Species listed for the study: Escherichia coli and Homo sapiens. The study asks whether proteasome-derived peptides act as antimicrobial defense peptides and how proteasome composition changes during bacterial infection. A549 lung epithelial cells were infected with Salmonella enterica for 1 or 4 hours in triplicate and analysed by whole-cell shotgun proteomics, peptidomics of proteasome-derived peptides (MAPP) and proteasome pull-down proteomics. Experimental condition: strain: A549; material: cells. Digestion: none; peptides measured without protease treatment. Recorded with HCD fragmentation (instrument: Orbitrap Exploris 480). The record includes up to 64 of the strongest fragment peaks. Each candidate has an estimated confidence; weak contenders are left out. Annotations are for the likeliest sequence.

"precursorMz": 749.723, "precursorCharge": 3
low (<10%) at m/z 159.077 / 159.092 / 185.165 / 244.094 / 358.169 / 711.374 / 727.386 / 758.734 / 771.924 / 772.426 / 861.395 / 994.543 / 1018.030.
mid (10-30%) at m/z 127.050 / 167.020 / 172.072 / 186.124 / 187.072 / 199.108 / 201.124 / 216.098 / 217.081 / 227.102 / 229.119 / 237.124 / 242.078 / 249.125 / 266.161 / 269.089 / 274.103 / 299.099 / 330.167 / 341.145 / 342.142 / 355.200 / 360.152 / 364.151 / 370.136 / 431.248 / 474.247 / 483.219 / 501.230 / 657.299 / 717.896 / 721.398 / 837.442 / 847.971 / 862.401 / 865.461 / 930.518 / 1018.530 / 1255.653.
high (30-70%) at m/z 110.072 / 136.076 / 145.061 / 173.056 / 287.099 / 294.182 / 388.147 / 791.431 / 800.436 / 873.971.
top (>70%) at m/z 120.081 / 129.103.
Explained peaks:
mz,ion
294.182,y2 +KF
721.398,y12²⁺
771.924,y13²⁺ +T
800.436,y14²⁺ +G
873.971,y15²⁺ +F
930.518,y16²⁺ +L
994.543,y18²⁺ +GA
173.056,b2 +DG
388.147,b5 +SGA
501.230,b6 +L
791.431,y14-H2O²⁺
865.461,y15-NH3²⁺
242.078,b3-H2O
299.099,b4-H2O
370.136,b5-H2O
483.219,b6-H2O
145.061,a2
360.152,a5
159.077,GT internal
172.072,GN internal
201.124,EV-CO internal
216.098,NT internal
229.119,EV internal
266.161,HK internal
110.072,imm(H)
120.081,imm(F)
772.426,y13²⁺+i
Peptide call: DGSGALFGTLQGNTREVLHKF (0.99)
Chemical formula: C99H155N29O31
Calculated mass: 2246.1444 Da
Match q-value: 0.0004
Protein match: Eukaryotic peptide chain release factor subunit 1 (ETF1, P62495)
Residues whose order the peaks leave open: D1-G2, G4-A5, L10-H19, K20-F21